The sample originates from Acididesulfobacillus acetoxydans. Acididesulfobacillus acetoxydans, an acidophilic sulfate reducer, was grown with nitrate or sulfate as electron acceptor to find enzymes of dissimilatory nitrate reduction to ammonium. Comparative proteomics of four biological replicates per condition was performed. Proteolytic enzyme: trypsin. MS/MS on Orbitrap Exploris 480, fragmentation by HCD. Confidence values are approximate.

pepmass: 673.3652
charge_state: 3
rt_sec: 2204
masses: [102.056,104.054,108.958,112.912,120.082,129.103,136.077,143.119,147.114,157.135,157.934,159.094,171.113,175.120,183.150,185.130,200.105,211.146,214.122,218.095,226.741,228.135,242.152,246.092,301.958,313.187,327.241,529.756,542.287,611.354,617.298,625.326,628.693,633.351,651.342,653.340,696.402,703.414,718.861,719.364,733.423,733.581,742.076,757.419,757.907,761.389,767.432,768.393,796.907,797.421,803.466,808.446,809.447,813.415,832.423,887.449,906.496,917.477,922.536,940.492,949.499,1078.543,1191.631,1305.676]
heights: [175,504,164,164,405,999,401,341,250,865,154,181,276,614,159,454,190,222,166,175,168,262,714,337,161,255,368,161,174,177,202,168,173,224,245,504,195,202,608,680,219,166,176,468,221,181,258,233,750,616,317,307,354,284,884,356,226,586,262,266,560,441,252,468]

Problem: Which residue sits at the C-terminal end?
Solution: Arginine, symbol R.

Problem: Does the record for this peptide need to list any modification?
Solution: Nope.

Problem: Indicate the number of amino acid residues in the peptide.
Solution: Number of residues: 20.

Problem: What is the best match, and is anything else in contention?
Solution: ALGLAGVMGGLESEVTEKTR
Est. probability: 0.99

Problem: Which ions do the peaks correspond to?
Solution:
mz,ion
832.42,y16++
157.14,a2
796.91,y15++
242.15,b3
719.36,y13++ isotope
175.12,y1
718.86,y13++
917.48,y18++
949.50,y8
104.05,imm. M
653.34,y12++
1305.68,y12
185.13,b2
1078.54,y9
809.45,b10-H2O
143.12,int. LG-CO
246.09,int. MGG
171.11,int. LG
228.14,int. AGV
1191.63,y10
768.39,y14++
733.42,y6
102.06,imm. E

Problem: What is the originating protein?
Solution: Phenylalanine--tRNA ligase beta subunit (pheT, A0A8S0WEA0), residues 318 to 337.

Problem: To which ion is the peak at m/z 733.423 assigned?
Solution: m/z: 733.423 | Ion: y6 | Description: the last 6 residues (VTEKTR), charge 1+

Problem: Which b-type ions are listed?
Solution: b2 and b3.

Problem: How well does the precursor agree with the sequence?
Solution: Taking 673.3577 as the calculated m/z, the error equals +11.1 ppm.